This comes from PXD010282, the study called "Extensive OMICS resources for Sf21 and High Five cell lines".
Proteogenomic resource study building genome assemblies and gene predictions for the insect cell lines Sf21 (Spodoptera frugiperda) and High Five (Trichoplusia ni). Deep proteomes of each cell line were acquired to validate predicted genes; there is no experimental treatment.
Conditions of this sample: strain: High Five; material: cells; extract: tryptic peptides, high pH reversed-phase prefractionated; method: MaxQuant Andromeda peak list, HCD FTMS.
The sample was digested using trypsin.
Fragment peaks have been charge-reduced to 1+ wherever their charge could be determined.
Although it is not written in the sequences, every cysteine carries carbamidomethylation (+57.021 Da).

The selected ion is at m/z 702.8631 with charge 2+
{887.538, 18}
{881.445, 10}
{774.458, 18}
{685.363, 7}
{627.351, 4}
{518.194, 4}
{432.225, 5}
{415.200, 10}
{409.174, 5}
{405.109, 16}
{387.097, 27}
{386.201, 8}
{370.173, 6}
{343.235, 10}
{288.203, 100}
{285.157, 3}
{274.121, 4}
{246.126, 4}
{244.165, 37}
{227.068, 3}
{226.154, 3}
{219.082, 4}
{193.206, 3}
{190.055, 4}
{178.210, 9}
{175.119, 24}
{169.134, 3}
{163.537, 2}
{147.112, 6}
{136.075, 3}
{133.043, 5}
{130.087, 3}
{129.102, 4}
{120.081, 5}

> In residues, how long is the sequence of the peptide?
12 residues in total.

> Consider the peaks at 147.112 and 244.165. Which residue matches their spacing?
A residue mass of 97.053, that of proline (P), matches the observed gap of 97.053.

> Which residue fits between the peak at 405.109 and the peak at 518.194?
It works out to 113.085, which fits leucine or isoleucine (L/I) (residue mass 113.084).

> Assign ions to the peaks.
147.112: y1 +K | 244.165: y2 +P | 343.235: y3 +V | 774.458: y7 | 887.538: y8 +I | 405.109: b3 +EDC | 518.194: b4 +L | 129.102: y1-H2O | 130.087: y1-NH3 | 226.154: y2-H2O | 227.068: b2-H2O | 387.097: b3-H2O | 285.157: ANV internal | 432.225: ANVF internal | 120.081: immonium F | 133.043: immonium C(cam)

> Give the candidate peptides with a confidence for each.
EDCLIANVFVPK - very strong

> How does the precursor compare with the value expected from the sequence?
Since the calculated m/z is 702.8632, the error works out to -0.2 ppm.

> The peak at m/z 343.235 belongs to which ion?
m/z 343.235 is y3: the last 3 residues (VPK), charge 1+.

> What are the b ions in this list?
b3 and b4.

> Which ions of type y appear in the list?
y1, y2, y3, y7 and y8.